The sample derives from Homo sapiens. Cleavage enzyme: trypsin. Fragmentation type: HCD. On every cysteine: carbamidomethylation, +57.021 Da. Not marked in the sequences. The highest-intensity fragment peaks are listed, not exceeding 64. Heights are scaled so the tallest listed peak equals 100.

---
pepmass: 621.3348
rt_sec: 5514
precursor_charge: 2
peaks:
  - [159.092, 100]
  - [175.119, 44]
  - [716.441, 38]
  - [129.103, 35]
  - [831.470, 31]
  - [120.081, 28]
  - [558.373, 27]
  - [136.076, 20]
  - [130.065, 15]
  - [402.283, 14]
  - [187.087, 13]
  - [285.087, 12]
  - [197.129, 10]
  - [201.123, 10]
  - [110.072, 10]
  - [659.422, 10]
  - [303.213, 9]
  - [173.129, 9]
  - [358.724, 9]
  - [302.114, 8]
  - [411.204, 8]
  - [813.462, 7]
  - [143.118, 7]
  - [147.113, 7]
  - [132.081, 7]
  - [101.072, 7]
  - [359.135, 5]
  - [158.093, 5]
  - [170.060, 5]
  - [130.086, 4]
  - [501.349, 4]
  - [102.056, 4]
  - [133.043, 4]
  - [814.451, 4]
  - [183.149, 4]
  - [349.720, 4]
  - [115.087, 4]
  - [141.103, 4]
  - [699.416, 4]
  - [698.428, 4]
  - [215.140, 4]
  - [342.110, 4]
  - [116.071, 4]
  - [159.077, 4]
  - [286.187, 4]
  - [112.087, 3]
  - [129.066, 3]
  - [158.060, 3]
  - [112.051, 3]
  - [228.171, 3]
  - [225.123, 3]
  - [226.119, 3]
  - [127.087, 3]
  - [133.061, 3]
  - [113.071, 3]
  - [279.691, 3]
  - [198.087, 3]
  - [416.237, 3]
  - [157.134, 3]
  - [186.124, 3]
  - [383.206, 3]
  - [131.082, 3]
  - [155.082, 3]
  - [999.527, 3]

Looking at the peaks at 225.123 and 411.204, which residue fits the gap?
The peaks are 186.081 apart, matching tryptophan (W) with residue mass 186.079.

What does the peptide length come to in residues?
11 residues.

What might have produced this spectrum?
- (pyro)-QLWDGTGVVKR (prob. 0.99)

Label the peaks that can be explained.
W immonium at 159.092, y1 at 175.119, y7 at 716.441, y8 at 831.470, y5 at 558.373, y3 at 402.283, a2 at 197.129, y6 at 659.422, y2 at 303.213, y7^2 at 358.724, internal-WD at 302.114, b3 at 411.204, y8-18 at 813.462, Q immonium at 101.072, internal-WDG at 359.135, y1-17 at 158.093, y4 at 501.349, y8-17 at 814.451, y7-18^2 at 349.720, y7-17 at 699.416, y7-18 at 698.428, internal-GT at 159.077, y2-17 at 286.187, R-17 immonium at 112.087, internal-VK at 228.171, b2 at 225.123, y5^2 at 279.691, y8^2 at 416.237, a3 at 383.206, internal-GT-28 at 131.082

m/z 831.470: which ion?
The peak at m/z 831.470 is y8: the last 8 residues (DGTGVVKR), charge 1+.

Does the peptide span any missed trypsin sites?
1, located after K10.

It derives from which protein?
L-amino-acid oxidase (IL4I1, Q96RQ9), residues 433 to 443.